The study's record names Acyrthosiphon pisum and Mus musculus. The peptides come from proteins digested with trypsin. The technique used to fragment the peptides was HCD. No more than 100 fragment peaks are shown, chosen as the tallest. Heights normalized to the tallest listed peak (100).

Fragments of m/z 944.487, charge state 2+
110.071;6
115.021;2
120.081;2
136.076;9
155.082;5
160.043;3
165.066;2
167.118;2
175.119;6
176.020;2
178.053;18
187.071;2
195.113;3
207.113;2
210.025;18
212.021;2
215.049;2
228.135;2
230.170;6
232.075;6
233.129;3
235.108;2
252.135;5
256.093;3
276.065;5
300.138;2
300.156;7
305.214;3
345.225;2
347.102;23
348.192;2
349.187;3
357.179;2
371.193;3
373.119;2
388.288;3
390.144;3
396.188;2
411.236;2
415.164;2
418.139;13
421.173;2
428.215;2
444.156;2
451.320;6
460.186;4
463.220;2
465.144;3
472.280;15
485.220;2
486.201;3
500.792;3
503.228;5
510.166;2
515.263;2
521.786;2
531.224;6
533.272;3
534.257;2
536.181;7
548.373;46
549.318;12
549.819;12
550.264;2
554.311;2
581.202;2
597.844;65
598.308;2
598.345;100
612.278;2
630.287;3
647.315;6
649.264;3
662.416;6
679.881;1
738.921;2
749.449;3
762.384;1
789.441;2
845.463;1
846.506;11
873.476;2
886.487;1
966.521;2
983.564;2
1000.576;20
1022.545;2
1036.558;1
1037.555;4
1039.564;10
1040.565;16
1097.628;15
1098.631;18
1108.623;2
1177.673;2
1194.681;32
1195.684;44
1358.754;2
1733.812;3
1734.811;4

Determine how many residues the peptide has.
Residues: 15.

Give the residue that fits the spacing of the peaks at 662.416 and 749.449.
The distance between the peaks is 87.033, which fits the residue mass of serine (S), 87.032.

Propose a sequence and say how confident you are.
{"AC(+57.02)DALYPPGPPSNPK(+304.21)": "99%"}

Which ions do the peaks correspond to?
y1 = 451.320, y2 = 548.373, y3 = 662.416, y4 = 749.449, y5 = 846.506, y7 = 1000.576, y7(2+) = 500.792, y8 = 1097.628, y8(2+) = 549.318, y9 = 1194.681, y9(2+) = 597.844, b2 = 232.075, b3 = 347.102, b4 = 418.139, b5 = 531.224, a4 = 390.144, a5 = 503.228, internal PPG = 252.135, internal DAL = 300.156, internal ALY = 348.192, internal PPGP = 349.187, internal PPSN = 396.188, internal C(+57.02)DAL = 460.186, internal DALY = 463.220, internal PPGPPS = 533.272, internal PGPPSN = 550.264, Y immonium = 136.076, whole tag = 305.214, y8(2+) iso1 = 549.819, y8 iso1 = 1098.631, y9 iso1 = 1195.684